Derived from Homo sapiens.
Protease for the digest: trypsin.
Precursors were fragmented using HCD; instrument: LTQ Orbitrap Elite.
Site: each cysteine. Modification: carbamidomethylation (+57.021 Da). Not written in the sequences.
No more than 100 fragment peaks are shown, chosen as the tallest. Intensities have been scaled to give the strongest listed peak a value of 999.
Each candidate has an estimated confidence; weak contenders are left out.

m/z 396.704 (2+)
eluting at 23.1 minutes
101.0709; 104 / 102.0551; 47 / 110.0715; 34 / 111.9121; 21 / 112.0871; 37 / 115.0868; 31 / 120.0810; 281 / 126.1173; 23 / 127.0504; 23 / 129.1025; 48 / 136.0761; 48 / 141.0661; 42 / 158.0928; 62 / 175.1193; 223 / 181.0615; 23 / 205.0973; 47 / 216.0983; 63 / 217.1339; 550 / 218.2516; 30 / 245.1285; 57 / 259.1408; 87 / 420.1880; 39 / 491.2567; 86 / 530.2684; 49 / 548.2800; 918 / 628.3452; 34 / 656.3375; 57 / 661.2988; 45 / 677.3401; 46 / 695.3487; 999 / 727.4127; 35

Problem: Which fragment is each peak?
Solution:
101.07  imm. Q
112.09  imm. R-NH3
120.08  imm. F
158.09  y1-NH3
175.12  y1
205.10  int(FG)
216.10  int(SQ)
217.13  a2
245.13  b2
259.14  y2-NH3
420.19  int(FGSQ)
491.26  y4
530.27  y5-H2O
548.28  y5
677.34  y6-H2O
695.35  y6

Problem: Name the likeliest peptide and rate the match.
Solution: PFGSQTR
Probability correct: 98%
Runners-up: nothing close

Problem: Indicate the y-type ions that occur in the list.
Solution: y1, y4, y5 and y6.

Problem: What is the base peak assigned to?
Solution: m/z 695.3487 is y6: the last 6 residues (FGSQTR), charge 1+.

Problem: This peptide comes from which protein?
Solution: Type II inositol 1,4,5-trisphosphate 5-phosphatase (INPP5B, P32019), residues 113 to 119 (shared; other genes: 1).